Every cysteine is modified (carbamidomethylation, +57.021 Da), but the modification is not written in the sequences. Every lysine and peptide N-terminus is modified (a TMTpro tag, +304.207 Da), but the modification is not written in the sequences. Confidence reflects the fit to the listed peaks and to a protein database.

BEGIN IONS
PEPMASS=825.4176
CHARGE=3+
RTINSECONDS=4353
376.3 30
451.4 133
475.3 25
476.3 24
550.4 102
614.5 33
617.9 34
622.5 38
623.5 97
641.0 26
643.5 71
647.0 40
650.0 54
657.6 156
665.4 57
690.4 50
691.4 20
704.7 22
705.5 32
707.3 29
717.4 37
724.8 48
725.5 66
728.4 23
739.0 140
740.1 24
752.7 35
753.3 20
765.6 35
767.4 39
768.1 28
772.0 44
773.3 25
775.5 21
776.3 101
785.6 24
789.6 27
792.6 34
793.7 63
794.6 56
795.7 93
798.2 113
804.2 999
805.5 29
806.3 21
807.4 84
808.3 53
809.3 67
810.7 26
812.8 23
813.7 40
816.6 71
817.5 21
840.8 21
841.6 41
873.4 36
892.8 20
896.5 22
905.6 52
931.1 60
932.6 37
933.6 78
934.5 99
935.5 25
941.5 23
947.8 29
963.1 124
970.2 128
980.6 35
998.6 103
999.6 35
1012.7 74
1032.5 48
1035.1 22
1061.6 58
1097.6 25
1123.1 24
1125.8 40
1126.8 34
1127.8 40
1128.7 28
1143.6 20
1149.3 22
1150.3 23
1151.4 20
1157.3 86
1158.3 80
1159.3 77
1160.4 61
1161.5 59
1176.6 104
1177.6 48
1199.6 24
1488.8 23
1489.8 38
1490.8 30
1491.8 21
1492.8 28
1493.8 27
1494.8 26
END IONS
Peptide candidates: {"AQSVLEEDHYGM(ox)EDVK": 0.99}
Molecular formula: C94[13C]14H170N22[15N]4O37S; Theoretical neutral mass: 2473.2292 Da; Precursor error: +0.7 ppm; Explained intensity: 23%; Bond coverage: 11 of 15; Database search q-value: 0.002; Protein match: Lon protease homolog, mitochondrial (Lonp1, Q924S5); Organism: Rattus norvegicus; Neutral mass: 2473.231 Da; Residues the ladder does not order: Q2-V4, L5-E6, M12-E13
What each peak is: 376.3 [b1], 451.4 [y1], 550.4 [y2], 650.0 [y8^2], 657.6 [b9^2], 665.4 [y3], 690.4 [b4], 691.4 [b4 13C], 739.0 [b10^2], 772.0 [y10^2], 932.6 [b6], 941.5 [y5], 963.1 [b14^2], 980.6 [y6-H2O], 998.6 [y6], 999.6 [y6 13C], 1061.6 [b7], 1176.6 [b8], 1177.6 [b8 13C]

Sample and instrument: The sample originates from Rattus norvegicus. The sample: material: neurointermediate lobe of pituitary; strain: Sprague Dawley; fraction: 10. Protease: trypsin. Note that the data were acquired on Orbitrap Fusion Lumos with CID fragmentation. The fragment scans are low resolution (about ±0.5 m/z).